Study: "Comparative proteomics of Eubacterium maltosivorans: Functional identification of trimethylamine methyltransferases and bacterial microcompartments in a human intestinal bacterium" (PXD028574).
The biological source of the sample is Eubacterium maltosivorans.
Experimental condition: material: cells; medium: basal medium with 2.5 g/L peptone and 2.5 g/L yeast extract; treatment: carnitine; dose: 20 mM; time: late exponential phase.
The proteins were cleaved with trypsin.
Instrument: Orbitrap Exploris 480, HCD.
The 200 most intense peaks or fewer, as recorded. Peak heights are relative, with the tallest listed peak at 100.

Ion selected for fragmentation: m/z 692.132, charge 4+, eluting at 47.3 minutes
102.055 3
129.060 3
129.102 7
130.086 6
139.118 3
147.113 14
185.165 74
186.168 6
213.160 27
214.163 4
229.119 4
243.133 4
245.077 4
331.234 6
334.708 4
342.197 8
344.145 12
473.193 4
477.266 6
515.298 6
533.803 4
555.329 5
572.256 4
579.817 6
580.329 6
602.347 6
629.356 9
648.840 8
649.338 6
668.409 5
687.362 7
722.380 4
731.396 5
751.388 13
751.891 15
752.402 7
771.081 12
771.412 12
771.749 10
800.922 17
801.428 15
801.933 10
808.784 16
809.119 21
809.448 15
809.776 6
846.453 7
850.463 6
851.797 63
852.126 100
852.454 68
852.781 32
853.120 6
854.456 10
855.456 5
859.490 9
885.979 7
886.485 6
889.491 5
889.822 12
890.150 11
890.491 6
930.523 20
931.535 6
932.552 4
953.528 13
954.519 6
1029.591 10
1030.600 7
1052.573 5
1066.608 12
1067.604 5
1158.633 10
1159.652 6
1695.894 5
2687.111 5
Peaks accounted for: 102.055 [immonium E] | 129.102 [y1-H2O] | 130.086 [y1-NH3] | 147.113 [y1] | 185.165 [a2] | 186.168 [a2 M+1] | 213.160 [b2] | 214.163 [b2 M+1] | 229.119 [int VE] | 243.133 [int IE] | 245.077 [int ED] | 331.234 [y3] | 334.708 [b6²⁺] | 342.197 [b3] | 344.145 [int VED] | 515.298 [y10²⁺] | 533.803 [b10²⁺] | 579.817 [y11²⁺] | 602.347 [y6] | 629.356 [y12²⁺] | 668.409 [b6] | 731.396 [y7] | 751.388 [y14²⁺] | 751.891 [y14²⁺ M+1] | 771.081 [y22³⁺] | 771.412 [y22³⁺ M+1] | 771.749 [y22³⁺ M+2] | 800.922 [y15²⁺] | 801.428 [y15²⁺ M+1] | 801.933 [y15²⁺ M+2] | 808.784 [y23³⁺] | 809.119 [y23³⁺ M+1] | 809.448 [y23³⁺ M+2] | 809.776 [y23³⁺ M+3] | 850.463 [y16²⁺] | 851.797 [y24³⁺] | 852.126 [y24³⁺ M+1] | 852.454 [y24³⁺ M+2] | 852.781 [y24³⁺ M+3] | 859.490 [y8] | 885.979 [y17²⁺] | 886.485 [y17²⁺ M+1] | 889.491 [y25³⁺] | 889.822 [y25³⁺ M+1] | 890.150 [y25³⁺ M+2] | 890.491 [y25³⁺ M+3] | 930.523 [y9] | 931.535 [y9 M+1] | 1029.591 [y10] | 1030.600 [y10 M+1] | 1066.608 [b10] | 1067.604 [b10 M+1] | 1158.633 [y11]
Proposed sequence: VIELGRVPMAVVEDVEVAKEAAEAIK (0.99)
PTMs: none
Theoretical neutral mass: 2764.5045 Da
Explained intensity: 85%
Backbone bonds with an ion: 18 of 25
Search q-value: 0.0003
Residues whose order the peaks leave open: G5-R6, V7-M9, E13-D14, A21-E23, A24-I25